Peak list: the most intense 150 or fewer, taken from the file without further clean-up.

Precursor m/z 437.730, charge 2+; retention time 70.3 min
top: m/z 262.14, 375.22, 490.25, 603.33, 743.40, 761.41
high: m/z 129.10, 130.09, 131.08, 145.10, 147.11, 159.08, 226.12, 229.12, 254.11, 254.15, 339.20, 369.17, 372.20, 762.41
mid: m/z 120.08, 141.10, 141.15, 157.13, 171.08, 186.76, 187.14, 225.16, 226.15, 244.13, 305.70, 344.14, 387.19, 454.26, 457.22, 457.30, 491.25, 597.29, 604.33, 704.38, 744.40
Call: [+42.0106]-AGTLDLDK (confident)
Modified residues: acetylation on the N-terminus; Chemical formula: C37H63N9O15; Explained intensity: 73%; Cleavages seen: 7 of 7; Measured neutral mass: 873.445 Da
Marked peaks:
y1 147.11
y2 262.14
y3 375.22
y4 490.25
y5 603.33
y6 704.38
y7 761.41
b2 171.08
y1-H2O 129.10
y1-NH3 130.09
y7-H2O 743.40
y7-H2O^2+ 372.20
b3-H2O 254.11
a3 244.13
internal GT-CO 131.08
internal GT 159.08
internal LD 229.12
internal GTLD 387.19
y4 isotope 491.25
y5 isotope 604.33
y7-H2O isotope 744.40
y7 isotope 762.41

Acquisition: The biological source of the sample is Homo sapiens. Sample conditions: material: L-PRF conditioned medium; extract: conditioned medium, 3 kDa ultrafiltration. Digest: trypsin. The fragmentation method was HCD, and the measurements were made on LTQ Orbitrap Elite.